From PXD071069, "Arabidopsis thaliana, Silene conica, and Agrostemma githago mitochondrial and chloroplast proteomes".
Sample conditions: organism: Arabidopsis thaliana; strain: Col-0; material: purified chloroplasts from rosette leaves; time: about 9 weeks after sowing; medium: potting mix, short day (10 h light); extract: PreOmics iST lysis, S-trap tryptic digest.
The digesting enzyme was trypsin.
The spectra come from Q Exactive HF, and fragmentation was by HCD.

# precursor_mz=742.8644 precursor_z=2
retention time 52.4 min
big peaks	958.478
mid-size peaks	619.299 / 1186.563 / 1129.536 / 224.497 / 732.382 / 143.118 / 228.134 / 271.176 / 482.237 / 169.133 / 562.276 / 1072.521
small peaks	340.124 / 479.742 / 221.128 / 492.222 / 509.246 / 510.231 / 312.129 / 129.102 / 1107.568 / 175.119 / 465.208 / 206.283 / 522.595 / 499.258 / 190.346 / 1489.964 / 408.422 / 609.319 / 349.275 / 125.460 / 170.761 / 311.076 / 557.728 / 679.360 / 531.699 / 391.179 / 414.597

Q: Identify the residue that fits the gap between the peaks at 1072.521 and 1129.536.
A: The step is 57.015; glycine (G) has residue mass 57.021 and matches it.

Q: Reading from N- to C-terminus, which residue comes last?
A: Arginine, written R.

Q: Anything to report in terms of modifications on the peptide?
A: No reportable modification.

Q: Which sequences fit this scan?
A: GLGAGGNPEIGMNAAR
Match confidence: near certain

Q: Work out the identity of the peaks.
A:
143.118: a(2)
175.119: y(1)
228.134: b(3)
479.742: y(9)(2+)
509.246: b(7)-H2O
510.231: b(7)-NH3
562.276: y(5)
619.299: y(6)
732.382: y(7)
958.478: y(9)
1072.521: y(10)
1129.536: y(11)
1186.563: y(12)

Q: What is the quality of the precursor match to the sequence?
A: theoretical_mz=742.8674; error=-4.0 ppm.